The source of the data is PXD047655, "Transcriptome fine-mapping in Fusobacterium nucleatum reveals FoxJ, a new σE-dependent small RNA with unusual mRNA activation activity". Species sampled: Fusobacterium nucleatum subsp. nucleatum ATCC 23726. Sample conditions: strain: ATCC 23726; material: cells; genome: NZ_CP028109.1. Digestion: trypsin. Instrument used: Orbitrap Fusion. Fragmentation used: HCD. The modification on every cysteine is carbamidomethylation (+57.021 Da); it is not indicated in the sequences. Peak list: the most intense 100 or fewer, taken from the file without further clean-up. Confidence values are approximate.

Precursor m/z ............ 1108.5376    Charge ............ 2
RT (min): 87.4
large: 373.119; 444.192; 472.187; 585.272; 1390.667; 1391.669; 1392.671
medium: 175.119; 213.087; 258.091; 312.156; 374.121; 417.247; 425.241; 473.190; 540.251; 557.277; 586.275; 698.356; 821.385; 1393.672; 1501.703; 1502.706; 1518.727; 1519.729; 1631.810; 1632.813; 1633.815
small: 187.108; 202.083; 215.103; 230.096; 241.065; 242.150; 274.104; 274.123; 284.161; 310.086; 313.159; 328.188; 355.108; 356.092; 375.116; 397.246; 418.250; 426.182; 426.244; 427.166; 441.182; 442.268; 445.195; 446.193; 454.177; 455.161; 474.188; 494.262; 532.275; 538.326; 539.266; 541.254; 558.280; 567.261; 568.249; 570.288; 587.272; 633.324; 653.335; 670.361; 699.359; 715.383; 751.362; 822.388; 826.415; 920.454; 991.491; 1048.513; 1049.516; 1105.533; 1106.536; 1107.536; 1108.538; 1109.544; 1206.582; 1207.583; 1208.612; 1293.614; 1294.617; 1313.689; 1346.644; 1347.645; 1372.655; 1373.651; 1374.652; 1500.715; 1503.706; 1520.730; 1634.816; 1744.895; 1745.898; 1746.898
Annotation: 175.119 -> y(1), 187.108 -> int(DV-CO), 213.087 -> int(PD), 215.103 -> int(DV), 230.096 -> a(2), 242.150 -> int(IQ), 258.091 -> b(2), 312.156 -> int(PDV), 313.159 -> int(PDV) 13C, 328.188 -> int(DVI), 355.108 -> b(3)-H2O, 373.119 -> b(3), 374.121 -> b(3) 13C, 417.247 -> y(3), 418.250 -> y(3) 13C, 425.241 -> int(PDVI), 426.244 -> int(PDVI) 13C, 444.192 -> a(4), 445.195 -> a(4) 13C, 454.177 -> b(4)-H2O, 472.187 -> b(4), 473.190 -> b(4) 13C, 532.275 -> y(4), 538.326 -> int(PDVII), 557.277 -> a(5), 558.280 -> a(5) 13C, 567.261 -> b(5)-H2O, 585.272 -> b(5), 586.275 -> b(5) 13C, 587.272 -> b(5) 13C2, 633.324 -> y(5), 670.361 -> a(6), 698.356 -> b(6), 699.359 -> b(6) 13C, 821.385 -> y(7), 822.388 -> y(7) 13C, 826.415 -> b(7), 920.454 -> y(8), 991.491 -> y(9), 1048.513 -> y(10), 1049.516 -> y(10) 13C, 1105.533 -> y(11), 1106.536 -> y(11) 13C, 1107.536 -> y(11) 13C2, 1108.538 -> parent^2, 1206.582 -> y(12), 1207.583 -> y(12) 13C, 1293.614 -> y(13), 1294.617 -> y(13) 13C, 1372.655 -> y(14)-H2O, 1373.651 -> y(14)-NH3, 1374.652 -> y(14)-NH3 13C, 1390.667 -> y(14), 1391.669 -> y(14) 13C, 1392.671 -> y(14) 13C2, 1393.672 -> y(14) 13C3, 1500.715 -> y(15)-H2O, 1501.703 -> y(15)-NH3, 1502.706 -> y(15)-NH3 13C, 1503.706 -> y(15)-NH3 13C2, 1518.727 -> y(15), 1519.729 -> y(15) 13C, 1520.730 -> y(15) 13C2, 1631.810 -> y(16), 1632.813 -> y(16) 13C, 1633.815 -> y(16) 13C2, 1634.816 -> y(16) 13C3, 1744.895 -> y(17), 1745.898 -> y(17) 13C, 1746.898 -> y(17) 13C2
Possible identities:
1. CPDVIIQPSTGGAVGMTDLER (99%)
Mods: only the fixed ones
Formula: C92H154N26O33S2
Error: -0.3 ppm
Explained intensity: 89%
Cleavages seen: 17 of 20
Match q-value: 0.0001
Protein: 3-keto-5-aminohexanoate cleavage enzyme (kce, Q8RHX2)
Location: 75-95
Species: Fusobacterium nucleatum
Observed mass: 2215.061 Da